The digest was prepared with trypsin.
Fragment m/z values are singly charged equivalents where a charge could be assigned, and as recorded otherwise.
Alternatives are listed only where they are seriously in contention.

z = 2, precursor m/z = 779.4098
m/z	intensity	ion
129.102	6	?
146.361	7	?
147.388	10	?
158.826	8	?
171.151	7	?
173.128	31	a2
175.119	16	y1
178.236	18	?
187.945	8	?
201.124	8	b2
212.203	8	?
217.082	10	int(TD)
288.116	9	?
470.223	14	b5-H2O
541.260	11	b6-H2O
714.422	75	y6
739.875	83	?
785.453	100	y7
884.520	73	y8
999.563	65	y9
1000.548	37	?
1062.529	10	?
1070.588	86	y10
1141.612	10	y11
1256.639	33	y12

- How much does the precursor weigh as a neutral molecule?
  Computed: 1556.805 Da. Method: (m/z − 1.00728) × 2.

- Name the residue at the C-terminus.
  R = arginine.

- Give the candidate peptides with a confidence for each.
  SLTDAADVAPTVLER (prob. 0.99)

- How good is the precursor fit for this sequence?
  m/z calculated: 779.4096. Resulting error: +0.3 ppm.

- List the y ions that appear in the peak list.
  y1, y6, y7, y8, y9, y10, y11 and y12.

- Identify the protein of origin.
  Rho GTPase-activating protein 44-like isoform X1 (LOC113492030, A0A7E5V9Z6, Trichoplusia ni), residues 778 to 792.